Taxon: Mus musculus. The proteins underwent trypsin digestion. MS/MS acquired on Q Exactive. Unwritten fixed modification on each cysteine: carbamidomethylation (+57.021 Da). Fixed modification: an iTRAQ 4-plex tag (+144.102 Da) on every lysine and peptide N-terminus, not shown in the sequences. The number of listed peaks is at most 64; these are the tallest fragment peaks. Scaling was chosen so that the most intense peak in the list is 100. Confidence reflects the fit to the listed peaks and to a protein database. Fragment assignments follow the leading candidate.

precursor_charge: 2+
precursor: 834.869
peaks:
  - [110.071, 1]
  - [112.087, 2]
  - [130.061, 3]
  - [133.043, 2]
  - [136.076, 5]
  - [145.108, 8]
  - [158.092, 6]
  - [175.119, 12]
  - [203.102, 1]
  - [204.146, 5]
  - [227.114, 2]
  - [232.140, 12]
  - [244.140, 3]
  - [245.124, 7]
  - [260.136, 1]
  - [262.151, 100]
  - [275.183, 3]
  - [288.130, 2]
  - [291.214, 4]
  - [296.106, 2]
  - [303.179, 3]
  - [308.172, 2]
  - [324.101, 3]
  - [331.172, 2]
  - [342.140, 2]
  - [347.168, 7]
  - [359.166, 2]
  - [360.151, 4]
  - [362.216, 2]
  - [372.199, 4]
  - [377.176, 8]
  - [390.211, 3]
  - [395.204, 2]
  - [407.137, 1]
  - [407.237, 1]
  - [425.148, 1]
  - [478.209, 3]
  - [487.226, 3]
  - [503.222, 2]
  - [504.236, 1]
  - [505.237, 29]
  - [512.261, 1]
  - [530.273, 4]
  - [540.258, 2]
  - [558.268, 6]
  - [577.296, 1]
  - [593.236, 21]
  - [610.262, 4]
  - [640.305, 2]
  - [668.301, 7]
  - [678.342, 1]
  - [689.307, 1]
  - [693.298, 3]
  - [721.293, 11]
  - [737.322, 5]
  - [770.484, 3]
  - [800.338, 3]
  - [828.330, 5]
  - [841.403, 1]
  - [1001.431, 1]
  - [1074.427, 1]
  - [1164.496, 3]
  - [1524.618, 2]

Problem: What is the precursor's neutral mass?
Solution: In daltons, 1667.723, from (m/z − 1.00728) × 2.

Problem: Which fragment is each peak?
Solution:
112.087: immonium R-17
133.043: immonium C(cam)
136.076: immonium Y
145.108: cleaved tag
158.092: y1-17
175.119: y1
204.146: a1
232.140: b1
244.140: y2-18
245.124: y2-17
262.151: y2
275.183: a2
296.106: int YC-28
303.179: b2
324.101: int YC
359.166: y3-18
360.151: y3-17
362.216: a3
372.199: b3-18
377.176: y3
390.211: b3
407.137: int CYT-18
425.148: int CYT
487.226: b4-18
505.237: b4
577.296: y5
640.305: a5
668.301: b5
678.342: y6
800.338: a6
828.330: b6
841.403: y7
1001.431: y8
1074.427: b8-18
1164.496: y9

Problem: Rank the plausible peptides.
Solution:
1) SASDYCYTSLN(deam)SR | 0.99

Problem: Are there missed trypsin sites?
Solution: No.

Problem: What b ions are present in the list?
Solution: b1, b2, b3, b4, b5 and b6.

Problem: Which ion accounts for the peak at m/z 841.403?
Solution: The peak at m/z 841.403 comes from y7, that is, the last 7 residues (YTSLNSR), charge 1+.

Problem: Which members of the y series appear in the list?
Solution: y1, y2, y3, y5, y6, y7, y8 and y9.